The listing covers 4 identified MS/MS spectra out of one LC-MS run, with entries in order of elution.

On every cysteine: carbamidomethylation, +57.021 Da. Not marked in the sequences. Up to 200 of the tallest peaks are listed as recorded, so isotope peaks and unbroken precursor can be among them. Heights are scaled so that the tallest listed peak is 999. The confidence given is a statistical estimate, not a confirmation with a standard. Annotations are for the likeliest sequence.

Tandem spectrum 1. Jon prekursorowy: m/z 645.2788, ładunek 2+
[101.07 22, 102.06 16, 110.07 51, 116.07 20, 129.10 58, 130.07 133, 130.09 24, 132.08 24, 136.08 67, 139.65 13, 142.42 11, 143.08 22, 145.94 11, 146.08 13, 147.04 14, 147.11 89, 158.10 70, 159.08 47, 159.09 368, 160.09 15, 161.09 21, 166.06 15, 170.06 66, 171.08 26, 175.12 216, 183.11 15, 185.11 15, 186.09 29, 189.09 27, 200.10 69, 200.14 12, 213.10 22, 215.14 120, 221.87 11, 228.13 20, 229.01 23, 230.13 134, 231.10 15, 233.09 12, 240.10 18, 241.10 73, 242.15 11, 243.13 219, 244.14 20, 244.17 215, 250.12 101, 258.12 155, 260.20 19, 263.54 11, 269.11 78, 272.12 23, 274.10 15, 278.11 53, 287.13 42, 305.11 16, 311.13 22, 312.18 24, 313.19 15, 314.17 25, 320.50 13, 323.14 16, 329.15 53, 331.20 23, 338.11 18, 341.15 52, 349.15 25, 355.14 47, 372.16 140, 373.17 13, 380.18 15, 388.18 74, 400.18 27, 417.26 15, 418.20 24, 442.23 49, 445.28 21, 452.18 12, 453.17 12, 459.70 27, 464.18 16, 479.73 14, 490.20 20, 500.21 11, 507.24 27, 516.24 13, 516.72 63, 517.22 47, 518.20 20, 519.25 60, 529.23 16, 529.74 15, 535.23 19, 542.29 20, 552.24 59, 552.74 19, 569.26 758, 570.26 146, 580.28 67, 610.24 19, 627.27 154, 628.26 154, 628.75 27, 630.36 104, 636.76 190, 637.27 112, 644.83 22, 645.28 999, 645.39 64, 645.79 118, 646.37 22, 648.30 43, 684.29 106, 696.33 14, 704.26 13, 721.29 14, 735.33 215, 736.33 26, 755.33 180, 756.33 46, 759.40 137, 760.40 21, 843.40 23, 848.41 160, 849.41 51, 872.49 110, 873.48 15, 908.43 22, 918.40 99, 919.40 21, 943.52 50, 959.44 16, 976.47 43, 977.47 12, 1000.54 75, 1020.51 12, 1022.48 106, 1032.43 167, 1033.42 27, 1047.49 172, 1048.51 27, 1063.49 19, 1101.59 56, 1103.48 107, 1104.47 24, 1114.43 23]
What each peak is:
m/z 569.26: y(4)
m/z 159.09: Imm-W
m/z 175.12: y(1)
m/z 636.76: precursor-NH3^2
m/z 755.33: y(6)
m/z 1032.43: y(8)
m/z 258.12: b(2)
m/z 570.26: y(4) isotope
m/z 372.16: b(3)
m/z 230.13: a(2)
m/z 637.27: precursor-NH3^2 isotope
m/z 1103.48: y(9)
m/z 684.29: y(5)
m/z 250.12: int(NY-CO)
m/z 918.40: y(7)
m/z 136.08: Imm-Y
m/z 516.72: y(8)^2
m/z 552.24: y(9)^2
m/z 278.11: int(NY)
m/z 110.07: Imm-H
m/z 517.22: y(8)^2 isotope
m/z 355.14: b(3)-NH3
m/z 756.33: y(6) isotope
m/z 186.09: int(AN)
m/z 459.70: y(7)^2
m/z 507.24: a(4)
m/z 1033.42: y(8) isotope
m/z 349.15: int(ANY)
m/z 312.18: y(2)
m/z 919.40: y(7) isotope
m/z 518.20: b(4)-NH3
m/z 535.23: b(4)
m/z 552.74: y(9)^2 isotope
m/z 464.18: int(NYAD)
m/z 160.09: Imm-W isotope
m/z 721.29: b(6)
m/z 373.17: b(3) isotope
m/z 704.26: b(6)-NH3
Proposed sequence: WANYADPCHR
Certainty: firm
From protein: Uncharacterized protein (PSYICH_LOCUS4384, A0A9P0CR35)

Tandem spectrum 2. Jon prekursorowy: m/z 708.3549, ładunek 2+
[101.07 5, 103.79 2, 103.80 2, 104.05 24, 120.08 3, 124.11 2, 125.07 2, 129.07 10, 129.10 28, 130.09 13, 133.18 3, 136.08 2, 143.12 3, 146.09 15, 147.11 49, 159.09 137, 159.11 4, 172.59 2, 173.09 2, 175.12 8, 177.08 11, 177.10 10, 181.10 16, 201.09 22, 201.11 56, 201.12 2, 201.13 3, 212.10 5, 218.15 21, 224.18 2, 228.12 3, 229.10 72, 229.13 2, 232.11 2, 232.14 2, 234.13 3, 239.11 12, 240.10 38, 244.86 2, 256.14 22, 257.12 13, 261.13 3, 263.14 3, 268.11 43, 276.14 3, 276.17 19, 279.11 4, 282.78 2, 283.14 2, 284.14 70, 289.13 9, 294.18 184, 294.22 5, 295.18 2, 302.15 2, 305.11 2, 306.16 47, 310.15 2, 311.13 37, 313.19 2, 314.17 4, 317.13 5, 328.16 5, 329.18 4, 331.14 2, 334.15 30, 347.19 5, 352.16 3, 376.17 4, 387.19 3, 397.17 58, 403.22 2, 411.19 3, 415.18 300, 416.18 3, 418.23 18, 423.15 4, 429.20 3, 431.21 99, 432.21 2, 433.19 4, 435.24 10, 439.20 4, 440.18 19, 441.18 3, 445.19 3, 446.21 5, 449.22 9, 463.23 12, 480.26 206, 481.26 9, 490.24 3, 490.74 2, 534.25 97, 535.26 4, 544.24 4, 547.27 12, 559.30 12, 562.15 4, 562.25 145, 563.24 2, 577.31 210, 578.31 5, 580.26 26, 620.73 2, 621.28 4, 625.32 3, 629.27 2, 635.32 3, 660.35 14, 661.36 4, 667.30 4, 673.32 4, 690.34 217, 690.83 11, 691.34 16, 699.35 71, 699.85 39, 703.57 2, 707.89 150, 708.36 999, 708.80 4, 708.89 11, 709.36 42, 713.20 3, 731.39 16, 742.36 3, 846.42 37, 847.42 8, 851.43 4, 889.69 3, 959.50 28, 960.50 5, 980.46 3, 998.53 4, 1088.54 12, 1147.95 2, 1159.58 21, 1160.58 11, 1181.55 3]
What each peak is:
m/z 708.36: precursor^2
m/z 480.26: y(9)^2
m/z 699.35: precursor-H2O^2
m/z 147.11: y(1)
m/z 699.85: precursor-H2O^2 isotope
m/z 240.10: b(2)-NH3
m/z 311.13: b(3)-NH3
m/z 846.42: y(8)
m/z 129.10: y(1)-H2O
m/z 959.50: y(9)
m/z 218.15: y(2)
m/z 1159.58: y(11)
m/z 440.18: b(4)-NH3
m/z 418.23: y(4)
m/z 731.39: y(7)
m/z 660.35: y(6)
m/z 257.12: b(2)
m/z 130.09: y(1)-NH3
m/z 1088.54: y(10)
m/z 547.27: y(5)
m/z 239.11: b(2)-H2O
m/z 1160.58: y(11) isotope
m/z 847.42: y(8) isotope
m/z 347.19: y(3)
m/z 328.16: b(3)
m/z 101.07: a(1)
m/z 314.17: int(AEL)
m/z 661.36: y(6) isotope
m/z 851.43: b(8)-H2O
m/z 329.18: y(3)-H2O
m/z 439.20: b(4)-H2O
m/z 667.30: b(6)-H2O
m/z 429.20: int(AELD)
m/z 980.46: b(9)-H2O
m/z 635.32: y(12)-H2O^2
m/z 441.18: b(4)-NH3 isotope
m/z 201.12: y(2)-NH3
m/z 310.15: b(3)-H2O
m/z 229.13: a(2)
Proposed sequence: QQAELDALEAEAK
Certainty: firm
From protein: Uncharacterized protein (PSYICH_LOCUS8518, A0A9P0GG61)

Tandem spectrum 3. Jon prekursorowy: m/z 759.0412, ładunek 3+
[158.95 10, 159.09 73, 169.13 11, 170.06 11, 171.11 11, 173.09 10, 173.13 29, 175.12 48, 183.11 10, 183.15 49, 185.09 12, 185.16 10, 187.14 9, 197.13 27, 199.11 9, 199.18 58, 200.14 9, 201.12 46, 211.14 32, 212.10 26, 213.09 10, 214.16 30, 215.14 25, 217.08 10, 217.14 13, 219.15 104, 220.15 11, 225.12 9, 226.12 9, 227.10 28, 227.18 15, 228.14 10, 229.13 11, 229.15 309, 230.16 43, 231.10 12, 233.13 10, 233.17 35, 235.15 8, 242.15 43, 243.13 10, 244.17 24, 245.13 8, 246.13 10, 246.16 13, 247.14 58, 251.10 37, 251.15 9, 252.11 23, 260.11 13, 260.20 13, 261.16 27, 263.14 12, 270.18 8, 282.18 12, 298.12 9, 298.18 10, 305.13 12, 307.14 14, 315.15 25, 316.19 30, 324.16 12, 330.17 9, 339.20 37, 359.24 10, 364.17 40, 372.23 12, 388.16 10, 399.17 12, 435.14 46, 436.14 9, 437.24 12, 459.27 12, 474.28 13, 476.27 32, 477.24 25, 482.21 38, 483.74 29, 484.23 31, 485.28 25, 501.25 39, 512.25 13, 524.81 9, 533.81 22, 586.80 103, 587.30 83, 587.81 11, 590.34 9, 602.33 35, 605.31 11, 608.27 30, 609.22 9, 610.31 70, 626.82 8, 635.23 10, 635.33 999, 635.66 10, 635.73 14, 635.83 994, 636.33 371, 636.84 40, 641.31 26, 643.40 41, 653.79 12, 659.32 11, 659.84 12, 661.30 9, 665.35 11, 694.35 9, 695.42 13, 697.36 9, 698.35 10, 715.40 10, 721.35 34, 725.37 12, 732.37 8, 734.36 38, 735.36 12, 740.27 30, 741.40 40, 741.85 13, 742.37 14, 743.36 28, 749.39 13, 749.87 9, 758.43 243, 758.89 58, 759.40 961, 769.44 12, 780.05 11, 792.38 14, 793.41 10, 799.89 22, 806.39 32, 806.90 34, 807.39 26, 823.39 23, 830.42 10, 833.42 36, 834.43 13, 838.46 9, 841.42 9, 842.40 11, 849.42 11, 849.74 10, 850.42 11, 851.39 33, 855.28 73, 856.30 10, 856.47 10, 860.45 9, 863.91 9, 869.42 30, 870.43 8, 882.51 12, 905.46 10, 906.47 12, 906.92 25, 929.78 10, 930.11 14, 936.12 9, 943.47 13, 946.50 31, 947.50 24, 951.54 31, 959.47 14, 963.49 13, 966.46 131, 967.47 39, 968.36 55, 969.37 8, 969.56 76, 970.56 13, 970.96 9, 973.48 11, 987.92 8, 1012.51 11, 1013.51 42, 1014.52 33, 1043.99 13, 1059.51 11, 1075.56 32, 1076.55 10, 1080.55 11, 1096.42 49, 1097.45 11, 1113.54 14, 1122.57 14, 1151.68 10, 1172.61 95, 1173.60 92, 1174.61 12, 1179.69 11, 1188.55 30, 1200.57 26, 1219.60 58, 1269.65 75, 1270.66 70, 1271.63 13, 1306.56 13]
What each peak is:
m/z 969.56: b(9)
m/z 855.28: y(6)
m/z 968.36: y(7)
m/z 1096.42: y(8)
m/z 175.12: y(1)
m/z 476.27: b(9)-H2O^2
m/z 951.54: b(9)-H2O
m/z 740.27: y(5)
m/z 485.28: b(9)^2
m/z 533.81: b(10)^2
m/z 1043.99: y(17)-H2O^2
m/z 970.56: b(9) isotope
m/z 474.28: b(4)
m/z 1306.56: y(10)
m/z 882.51: b(8)
m/z 653.79: y(10)^2
m/z 769.44: b(7)
m/z 1179.69: b(11)
m/z 229.13: b(4)-NH3^2
m/z 171.11: b(2)
m/z 856.30: y(6) isotope
m/z 1151.68: a(11)
m/z 609.22: y(4)
m/z 590.34: b(11)^2
m/z 970.96: y(16)-NH3^2
m/z 969.37: y(7) isotope
Proposed sequence: IGFRPPTLSPIQLDMNCCR
Certainty: good
From protein: Transmembrane protein 65 (PSYICH_LOCUS3318, A0A9P0CMC4)

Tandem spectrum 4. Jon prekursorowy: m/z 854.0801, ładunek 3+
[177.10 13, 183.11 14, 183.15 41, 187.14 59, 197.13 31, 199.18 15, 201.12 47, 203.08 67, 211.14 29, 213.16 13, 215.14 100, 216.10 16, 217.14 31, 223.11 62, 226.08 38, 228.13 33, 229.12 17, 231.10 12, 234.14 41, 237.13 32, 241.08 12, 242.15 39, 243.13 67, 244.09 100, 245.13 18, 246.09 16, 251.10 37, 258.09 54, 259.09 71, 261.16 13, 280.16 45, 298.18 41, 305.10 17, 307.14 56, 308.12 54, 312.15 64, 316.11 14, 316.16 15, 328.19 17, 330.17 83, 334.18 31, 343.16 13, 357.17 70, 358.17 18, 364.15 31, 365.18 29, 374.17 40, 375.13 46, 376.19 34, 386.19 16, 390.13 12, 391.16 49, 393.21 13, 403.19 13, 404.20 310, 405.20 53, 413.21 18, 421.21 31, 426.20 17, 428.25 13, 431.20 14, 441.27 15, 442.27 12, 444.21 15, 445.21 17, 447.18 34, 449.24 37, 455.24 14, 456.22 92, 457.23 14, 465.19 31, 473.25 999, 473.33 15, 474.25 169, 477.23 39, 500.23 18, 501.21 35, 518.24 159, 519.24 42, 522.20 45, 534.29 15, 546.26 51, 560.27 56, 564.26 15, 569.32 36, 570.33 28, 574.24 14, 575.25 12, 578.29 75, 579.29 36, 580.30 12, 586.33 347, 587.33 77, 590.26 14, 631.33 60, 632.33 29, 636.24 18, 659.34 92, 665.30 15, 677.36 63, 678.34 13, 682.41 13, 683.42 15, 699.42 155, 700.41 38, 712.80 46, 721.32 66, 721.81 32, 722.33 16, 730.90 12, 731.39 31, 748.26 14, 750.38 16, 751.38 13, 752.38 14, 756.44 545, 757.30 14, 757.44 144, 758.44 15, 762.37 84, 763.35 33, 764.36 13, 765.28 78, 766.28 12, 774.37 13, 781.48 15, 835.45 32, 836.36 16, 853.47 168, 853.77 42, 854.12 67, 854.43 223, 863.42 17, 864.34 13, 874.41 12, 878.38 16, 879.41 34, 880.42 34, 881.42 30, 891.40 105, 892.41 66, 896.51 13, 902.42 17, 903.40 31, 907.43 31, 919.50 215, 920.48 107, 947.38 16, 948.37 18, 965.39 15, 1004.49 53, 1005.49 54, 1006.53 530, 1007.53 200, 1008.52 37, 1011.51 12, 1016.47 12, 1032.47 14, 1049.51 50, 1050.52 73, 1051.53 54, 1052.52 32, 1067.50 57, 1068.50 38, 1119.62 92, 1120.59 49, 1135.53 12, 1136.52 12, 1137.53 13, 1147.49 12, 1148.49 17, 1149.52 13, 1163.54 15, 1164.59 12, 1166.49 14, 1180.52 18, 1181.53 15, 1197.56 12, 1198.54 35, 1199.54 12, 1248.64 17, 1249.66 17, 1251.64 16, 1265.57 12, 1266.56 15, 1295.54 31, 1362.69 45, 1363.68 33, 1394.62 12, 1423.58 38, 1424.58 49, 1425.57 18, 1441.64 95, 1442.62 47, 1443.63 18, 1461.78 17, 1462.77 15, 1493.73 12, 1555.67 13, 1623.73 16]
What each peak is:
m/z 473.25: y(4)
m/z 756.44: y(7)
m/z 1006.53: y(9)
m/z 586.33: y(5)
m/z 919.50: y(8)
m/z 1007.53: y(9) isotope
m/z 474.25: y(4) isotope
m/z 699.42: y(6)
m/z 757.44: y(7) isotope
m/z 244.09: int(NE)
m/z 215.14: b(2)
m/z 1441.64: b(12)
m/z 659.34: b(6)-H2O
m/z 1119.62: y(10)
m/z 456.22: y(4)-NH3
m/z 330.17: b(3)
m/z 587.33: y(5) isotope
m/z 578.29: b(5)
m/z 357.17: int(NEI)
m/z 243.13: int(EI)
m/z 312.15: b(3)-H2O
m/z 677.36: b(6)
m/z 223.11: int(SY-CO)
m/z 187.14: a(2)
m/z 1067.50: b(9)
m/z 560.27: b(5)-H2O
m/z 1049.51: b(9)-H2O
m/z 1424.58: b(12)-NH3
m/z 391.16: int(NEF)
m/z 201.12: int(TV)
m/z 375.13: int(MNE)
m/z 280.16: int(LPS-H2O)
m/z 1362.69: y(12)
m/z 522.20: int(NEFM)
m/z 298.18: int(LPS)
m/z 183.15: int(LP-CO)
m/z 477.23: b(4)
m/z 226.08: int(NE-H2O)
m/z 1068.50: b(9) isotope
m/z 449.24: a(4)
m/z 251.10: int(SY)
m/z 579.29: b(5) isotope
m/z 1198.54: b(10)
m/z 376.19: y(3)
m/z 237.13: y(4)^2
m/z 364.15: int(TDF)
m/z 903.40: b(8)-NH3
m/z 197.13: b(2)-H2O
m/z 1295.54: b(11)-NH3
m/z 421.21: int(ISYG)
m/z 334.18: int(YGL)
m/z 211.14: int(LP)
m/z 1425.57: b(12)-NH3 isotope
m/z 1180.52: b(10)-H2O
m/z 1248.64: y(11)
m/z 902.42: b(8)-H2O
m/z 246.09: int(MN)
m/z 1623.73: b(14)-H2O
m/z 216.10: int(NE-CO)
m/z 1181.53: b(10)-H2O isotope
m/z 444.21: int(TVNE)
m/z 758.44: y(7) 2nd isotope
m/z 183.11: int(TV-H2O)
m/z 455.24: y(4)-H2O
m/z 774.37: b(7)-NH3
m/z 343.16: int(VNE)
m/z 1493.73: y(13)
m/z 580.30: b(5) 2nd isotope
m/z 1199.54: b(10) isotope
Proposed sequence: ITDFTVNEFMNEISYGLLPSNR
Certainty: good
From protein: Basement membrane-specific heparan sulfate proteoglycan core protein (PSYICH_LOCUS13547, A0A9P0D2X8)

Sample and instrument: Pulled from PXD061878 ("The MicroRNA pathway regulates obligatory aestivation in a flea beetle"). Species of origin: Psylliodes chrysocephalus. Whole bodies of four females pooled, urea/thiourea extraction, chloroform/methanol precipitation, trypsin digestion in RapiGest, C18 StageTip cleanup; nano-LC reversed phase on Q Exactive HF, data-dependent top-10 HCD, label-free quantification in MaxQuant. Peptides were produced with trypsin as the protease. MS2 fragmentation method: HCD.